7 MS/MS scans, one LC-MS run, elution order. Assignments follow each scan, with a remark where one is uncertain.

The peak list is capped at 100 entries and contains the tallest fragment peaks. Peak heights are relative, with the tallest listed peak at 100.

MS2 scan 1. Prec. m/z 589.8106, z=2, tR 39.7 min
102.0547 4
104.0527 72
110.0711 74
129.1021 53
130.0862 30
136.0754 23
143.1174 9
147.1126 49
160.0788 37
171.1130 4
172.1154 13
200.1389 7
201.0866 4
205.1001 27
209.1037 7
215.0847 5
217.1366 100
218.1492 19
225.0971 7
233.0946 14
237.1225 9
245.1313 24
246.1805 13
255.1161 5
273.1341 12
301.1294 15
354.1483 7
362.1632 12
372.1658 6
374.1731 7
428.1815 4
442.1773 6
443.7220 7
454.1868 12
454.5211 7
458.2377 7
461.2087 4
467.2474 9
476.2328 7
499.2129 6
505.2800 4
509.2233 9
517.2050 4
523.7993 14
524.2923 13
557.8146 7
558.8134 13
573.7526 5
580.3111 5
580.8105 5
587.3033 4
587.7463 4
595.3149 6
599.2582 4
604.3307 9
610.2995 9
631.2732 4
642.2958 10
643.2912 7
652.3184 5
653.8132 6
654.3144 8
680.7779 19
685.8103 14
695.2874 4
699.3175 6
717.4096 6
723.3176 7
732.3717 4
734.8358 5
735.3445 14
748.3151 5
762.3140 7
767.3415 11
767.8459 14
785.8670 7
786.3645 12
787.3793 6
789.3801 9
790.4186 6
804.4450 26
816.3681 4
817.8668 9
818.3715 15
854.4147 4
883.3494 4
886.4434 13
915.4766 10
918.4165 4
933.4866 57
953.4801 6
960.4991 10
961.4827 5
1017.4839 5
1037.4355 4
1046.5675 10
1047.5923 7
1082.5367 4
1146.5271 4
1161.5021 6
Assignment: MIESLKEEAK isolated at M+1
Certainty: secure, 99%
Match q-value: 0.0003
Measured neutral mass: 1177.607 Da (M+1 peak)
Peak labels: immonium E = 102.0547, immonium M = 104.0527, y1-18 = 129.1021, y1-17 = 130.0862, y1 = 147.1126, y2-18 = 200.1389, a2 = 217.1366, y2 = 218.1492, b2 = 245.1313, b3 = 374.1731, y8-18(2+) = 458.2377, b4 = 461.2087, y8(2+) = 467.2474, y4 = 476.2328, y5-17 = 587.3033, y5 = 604.3307, y6 = 717.4096, y7 = 804.4450, y8-18 = 915.4766, y8 = 933.4866, y9 = 1046.5675

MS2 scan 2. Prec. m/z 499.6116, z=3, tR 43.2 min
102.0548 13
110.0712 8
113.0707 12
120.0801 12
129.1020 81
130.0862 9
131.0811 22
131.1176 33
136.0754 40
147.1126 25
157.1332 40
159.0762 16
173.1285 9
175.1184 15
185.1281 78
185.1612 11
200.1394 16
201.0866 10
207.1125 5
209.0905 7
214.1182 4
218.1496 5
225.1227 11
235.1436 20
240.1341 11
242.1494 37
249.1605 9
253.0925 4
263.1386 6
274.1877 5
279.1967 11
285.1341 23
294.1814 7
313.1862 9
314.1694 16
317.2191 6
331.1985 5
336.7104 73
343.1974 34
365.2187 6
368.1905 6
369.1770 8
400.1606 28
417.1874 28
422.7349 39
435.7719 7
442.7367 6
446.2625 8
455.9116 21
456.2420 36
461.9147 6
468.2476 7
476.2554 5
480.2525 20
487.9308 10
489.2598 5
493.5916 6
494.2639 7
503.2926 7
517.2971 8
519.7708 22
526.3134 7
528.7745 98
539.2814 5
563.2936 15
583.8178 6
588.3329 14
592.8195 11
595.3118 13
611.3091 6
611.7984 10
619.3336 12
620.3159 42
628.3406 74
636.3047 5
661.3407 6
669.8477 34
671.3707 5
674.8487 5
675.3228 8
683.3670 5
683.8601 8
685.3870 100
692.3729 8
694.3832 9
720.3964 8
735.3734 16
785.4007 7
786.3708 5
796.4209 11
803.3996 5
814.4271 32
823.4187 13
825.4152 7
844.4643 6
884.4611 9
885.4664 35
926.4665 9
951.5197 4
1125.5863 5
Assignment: LQAKPN[Deamidated]GDDRLLR
Certainty: secure, 99%
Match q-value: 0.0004
Measured neutral mass: 1495.813 Da
Peak labels: y1 = 175.1184, b2-17 = 225.1227, b2 = 242.1494, y4(2+) = 279.1967, b3 = 313.1862, y5(2+) = 336.7104, y7(2+) = 422.7349, y12(3+) = 461.9147, y8(2+) = 480.2525, y9-18(2+) = 519.7708, y9(2+) = 528.7745, y10-18(2+) = 583.8178, y10(2+) = 592.8195, y11-18(2+) = 619.3336, y11(2+) = 628.3406, y12-18(2+) = 683.3670, y12-17(2+) = 683.8601, y12(2+) = 692.3729, b8 = 825.4152, y7 = 844.4643

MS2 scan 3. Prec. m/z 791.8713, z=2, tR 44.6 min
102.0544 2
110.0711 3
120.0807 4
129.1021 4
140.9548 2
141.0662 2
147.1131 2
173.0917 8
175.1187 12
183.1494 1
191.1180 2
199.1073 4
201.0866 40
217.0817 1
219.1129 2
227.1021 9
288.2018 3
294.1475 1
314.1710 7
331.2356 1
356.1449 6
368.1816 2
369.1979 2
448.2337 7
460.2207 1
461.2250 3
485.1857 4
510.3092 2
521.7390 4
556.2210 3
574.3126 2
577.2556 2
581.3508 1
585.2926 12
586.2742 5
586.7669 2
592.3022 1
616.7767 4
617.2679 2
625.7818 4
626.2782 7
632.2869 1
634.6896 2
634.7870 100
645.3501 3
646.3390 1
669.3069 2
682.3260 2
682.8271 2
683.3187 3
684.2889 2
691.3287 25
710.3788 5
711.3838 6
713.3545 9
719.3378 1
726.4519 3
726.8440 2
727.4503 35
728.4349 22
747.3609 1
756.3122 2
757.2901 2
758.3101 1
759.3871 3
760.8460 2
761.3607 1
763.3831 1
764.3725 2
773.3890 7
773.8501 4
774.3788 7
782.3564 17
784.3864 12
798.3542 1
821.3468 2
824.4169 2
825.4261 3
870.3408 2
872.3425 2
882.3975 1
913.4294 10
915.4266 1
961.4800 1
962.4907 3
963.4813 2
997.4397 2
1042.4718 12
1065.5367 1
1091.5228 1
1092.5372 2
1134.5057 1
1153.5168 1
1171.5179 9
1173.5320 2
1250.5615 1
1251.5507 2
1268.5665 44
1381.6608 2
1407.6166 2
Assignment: AELPEEEAQHC[Carbamidomethyl]IR isolated at M+1
Certainty: secure, 99%
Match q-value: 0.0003
Measured neutral mass: 1581.728 Da (M+1 peak)
Peak labels: immonium E = 102.0544, immonium H = 110.0711, a2 = 173.0917, y1 = 175.1187, PE-28 internal = 199.1073, b2 = 201.0866, PE internal = 227.1021, y2 = 288.2018, b3 = 314.1710, PEE internal = 356.1449, y3 = 448.2337, PEEE internal = 485.1857, y8(2+) = 521.7390, PEEEA internal = 556.2210, y9-18(2+) = 577.2556, y4 = 585.2926, y10-18(2+) = 625.7818, y10-17(2+) = 626.2782, y10(2+) = 634.7870, b6 = 669.3069, y11-18(2+) = 682.3260, y11-18(2+) M+1 = 682.8271, y11(2+) = 691.3287, y5 = 713.3545, parent-18(2+) = 782.3564, y6 = 784.3864, b7 = 798.3542, y7 = 913.4294, b9 = 997.4397, y8 = 1042.4718, b10 = 1134.5057, y9 = 1171.5179, y10-18 = 1250.5615, y10-17 = 1251.5507, y10 = 1268.5665, y11 = 1381.6608, b12 = 1407.6166

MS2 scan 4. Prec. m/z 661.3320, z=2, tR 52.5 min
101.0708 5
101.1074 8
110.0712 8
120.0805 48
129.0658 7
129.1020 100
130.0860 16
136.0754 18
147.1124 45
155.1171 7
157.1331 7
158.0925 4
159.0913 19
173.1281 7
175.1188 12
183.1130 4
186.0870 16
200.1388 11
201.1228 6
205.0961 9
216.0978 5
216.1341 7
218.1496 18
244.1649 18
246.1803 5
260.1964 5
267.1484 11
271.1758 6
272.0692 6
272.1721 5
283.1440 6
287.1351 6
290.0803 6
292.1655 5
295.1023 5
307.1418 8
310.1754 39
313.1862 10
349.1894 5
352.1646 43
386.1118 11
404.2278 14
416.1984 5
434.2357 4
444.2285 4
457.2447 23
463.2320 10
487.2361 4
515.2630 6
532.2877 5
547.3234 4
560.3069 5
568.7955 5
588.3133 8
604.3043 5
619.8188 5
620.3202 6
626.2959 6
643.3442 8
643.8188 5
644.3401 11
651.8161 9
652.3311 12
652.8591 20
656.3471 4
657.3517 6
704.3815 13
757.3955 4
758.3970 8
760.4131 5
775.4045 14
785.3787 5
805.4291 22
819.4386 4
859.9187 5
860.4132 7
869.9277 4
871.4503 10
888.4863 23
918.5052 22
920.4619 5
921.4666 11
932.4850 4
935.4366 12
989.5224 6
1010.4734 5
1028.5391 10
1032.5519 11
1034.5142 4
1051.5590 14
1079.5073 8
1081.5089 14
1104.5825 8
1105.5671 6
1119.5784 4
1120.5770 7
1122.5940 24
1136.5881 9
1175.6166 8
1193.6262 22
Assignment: unidentified
Measured neutral mass: 1320.649 Da

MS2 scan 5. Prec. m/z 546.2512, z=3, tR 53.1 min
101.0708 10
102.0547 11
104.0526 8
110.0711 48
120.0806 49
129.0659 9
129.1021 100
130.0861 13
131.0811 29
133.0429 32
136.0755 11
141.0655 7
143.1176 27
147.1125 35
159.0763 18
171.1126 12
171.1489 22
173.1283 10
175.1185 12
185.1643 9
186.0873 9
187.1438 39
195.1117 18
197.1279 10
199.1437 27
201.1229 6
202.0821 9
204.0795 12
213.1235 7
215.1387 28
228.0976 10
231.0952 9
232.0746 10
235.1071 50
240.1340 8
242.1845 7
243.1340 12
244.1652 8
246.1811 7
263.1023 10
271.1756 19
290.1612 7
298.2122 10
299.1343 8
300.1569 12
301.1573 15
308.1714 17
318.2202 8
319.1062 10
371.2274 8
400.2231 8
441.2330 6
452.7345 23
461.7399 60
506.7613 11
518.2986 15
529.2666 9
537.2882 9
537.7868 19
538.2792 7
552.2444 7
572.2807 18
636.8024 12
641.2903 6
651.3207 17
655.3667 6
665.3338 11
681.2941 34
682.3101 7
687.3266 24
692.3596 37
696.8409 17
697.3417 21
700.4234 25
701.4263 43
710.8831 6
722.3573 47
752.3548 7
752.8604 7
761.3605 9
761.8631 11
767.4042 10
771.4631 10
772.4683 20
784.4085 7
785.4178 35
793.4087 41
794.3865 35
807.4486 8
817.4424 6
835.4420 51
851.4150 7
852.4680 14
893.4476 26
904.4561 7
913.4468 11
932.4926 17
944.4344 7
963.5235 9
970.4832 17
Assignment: DFTEMVEEHTKNR isolated at M+1
Certainty: secure, 98%
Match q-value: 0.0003
Measured neutral mass: 1635.732 Da (M+1 peak)
Peak labels: immonium E = 102.0547, immonium M = 104.0526, immonium H = 110.0711, immonium F = 120.0806, y1 = 175.1185, a2 = 235.1071, b2 = 263.1023, y8(2+) = 506.7613, y4 = 518.2986, y9(2+) = 572.2807, y10(2+) = 636.8024, y5 = 655.3667, y11(2+) = 687.3266, y6 = 784.4085, y6 M+1 = 785.4178, y7 = 913.4468

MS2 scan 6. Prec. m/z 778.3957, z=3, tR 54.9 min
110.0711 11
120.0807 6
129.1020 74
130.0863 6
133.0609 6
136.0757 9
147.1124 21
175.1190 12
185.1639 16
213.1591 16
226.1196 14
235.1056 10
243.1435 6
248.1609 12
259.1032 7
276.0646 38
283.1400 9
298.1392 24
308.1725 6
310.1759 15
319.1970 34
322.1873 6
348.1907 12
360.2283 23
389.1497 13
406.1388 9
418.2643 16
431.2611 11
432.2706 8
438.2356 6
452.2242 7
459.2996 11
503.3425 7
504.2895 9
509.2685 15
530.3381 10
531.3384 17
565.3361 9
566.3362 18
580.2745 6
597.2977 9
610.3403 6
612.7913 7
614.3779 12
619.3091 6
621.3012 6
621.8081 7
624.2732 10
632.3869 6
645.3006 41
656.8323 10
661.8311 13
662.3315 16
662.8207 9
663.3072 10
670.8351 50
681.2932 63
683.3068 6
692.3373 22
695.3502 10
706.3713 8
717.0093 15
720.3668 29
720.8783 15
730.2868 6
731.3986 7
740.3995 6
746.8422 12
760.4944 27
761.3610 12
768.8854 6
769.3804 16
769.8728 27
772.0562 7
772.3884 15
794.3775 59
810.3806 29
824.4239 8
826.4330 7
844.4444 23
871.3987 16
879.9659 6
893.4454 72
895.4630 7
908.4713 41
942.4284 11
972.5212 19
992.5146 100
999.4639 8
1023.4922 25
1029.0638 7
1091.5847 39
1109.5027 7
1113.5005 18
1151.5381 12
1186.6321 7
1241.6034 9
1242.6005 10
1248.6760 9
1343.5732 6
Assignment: DC[Carbamidomethyl]LKGAPEAGNKVVVIGGDNYR isolated at M+1
Certainty: secure, 99%
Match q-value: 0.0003
Measured neutral mass: 2332.165 Da (M+1 peak)
Peak labels: immonium Y = 136.0757, y1 = 175.1190, VI-28 internal = 185.1639, VI internal = 213.1591, GAP internal = 226.1196, NK internal = 243.1435, b2 = 276.0646, APE internal = 298.1392, b3 = 389.1497, y3 = 452.2242, PEAGNK internal = 597.2977, y11(2+) = 610.3403, b12-17(2+) = 612.7913, b12(2+) = 621.3012, b12(2+) M+1 = 621.8081, y5 = 624.2732, b6 = 645.3006, b13-18(2+) = 661.8311, b13-17(2+) = 662.3315, b13(2+) = 670.8351, y6 = 681.2932, b14(2+) = 720.3668, y14(2+) = 731.3986, parent-18(3+) = 772.0562, parent-17(3+) = 772.3884, y7 = 794.3775, b16(2+) = 826.4330, y16(2+) = 844.4444, b8 = 871.3987, y17(2+) = 879.9659, y8 = 893.4454, y18(2+) = 908.4713, b9 = 942.4284, y19(2+) = 972.5212, y9 = 992.5146, b10 = 999.4639, y20(2+) = 1029.0638, y10 = 1091.5847, b11 = 1113.5005, b12 = 1241.6034, b12 M+1 = 1242.6005

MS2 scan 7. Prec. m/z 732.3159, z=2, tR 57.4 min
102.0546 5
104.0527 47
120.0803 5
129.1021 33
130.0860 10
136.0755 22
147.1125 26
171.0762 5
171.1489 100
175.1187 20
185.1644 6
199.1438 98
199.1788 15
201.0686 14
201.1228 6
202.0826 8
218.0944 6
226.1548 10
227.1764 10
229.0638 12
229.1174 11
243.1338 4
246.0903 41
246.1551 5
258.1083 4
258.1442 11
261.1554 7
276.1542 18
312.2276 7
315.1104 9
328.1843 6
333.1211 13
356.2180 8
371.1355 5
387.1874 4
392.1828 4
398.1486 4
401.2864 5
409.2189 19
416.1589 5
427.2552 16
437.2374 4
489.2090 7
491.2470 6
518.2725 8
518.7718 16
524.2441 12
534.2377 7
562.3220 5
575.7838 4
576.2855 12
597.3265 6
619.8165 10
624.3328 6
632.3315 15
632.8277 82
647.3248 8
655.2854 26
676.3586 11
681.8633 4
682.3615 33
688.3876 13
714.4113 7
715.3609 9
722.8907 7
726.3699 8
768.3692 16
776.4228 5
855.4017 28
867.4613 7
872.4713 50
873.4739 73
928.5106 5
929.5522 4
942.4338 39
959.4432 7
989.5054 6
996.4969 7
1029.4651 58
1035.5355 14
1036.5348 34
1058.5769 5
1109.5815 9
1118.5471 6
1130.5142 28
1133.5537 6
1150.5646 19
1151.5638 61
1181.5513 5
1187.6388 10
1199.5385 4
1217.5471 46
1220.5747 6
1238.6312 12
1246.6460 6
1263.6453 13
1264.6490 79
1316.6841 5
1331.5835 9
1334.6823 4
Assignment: MNSTSSSIMDYAR isolated at M+1
Certainty: secure, 99%
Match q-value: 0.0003
Measured neutral mass: 1462.617 Da (M+1 peak)
Peak labels: immonium M = 104.0527, immonium Y = 136.0755, y1 = 175.1187, a2 = 218.0944, b2-17 = 229.0638, b2 = 246.0903, y2 = 246.1551, b3-18 = 315.1104, b3 = 333.1211, y3 = 409.2189, b4-18 = 416.1589, y4 = 524.2441, y5 = 655.2854, y6 = 768.3692, y7 = 855.4017, y8 = 942.4338, y9 = 1029.4651, y10 = 1130.5142, y11-18 = 1199.5385, y11 = 1217.5471, y12 = 1331.5835

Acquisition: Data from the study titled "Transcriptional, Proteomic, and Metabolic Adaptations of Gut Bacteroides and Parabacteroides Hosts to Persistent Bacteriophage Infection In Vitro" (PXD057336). Peptides were produced with trypsin as the protease. Data were collected with HCD fragmentation on Orbitrap Exploris 480.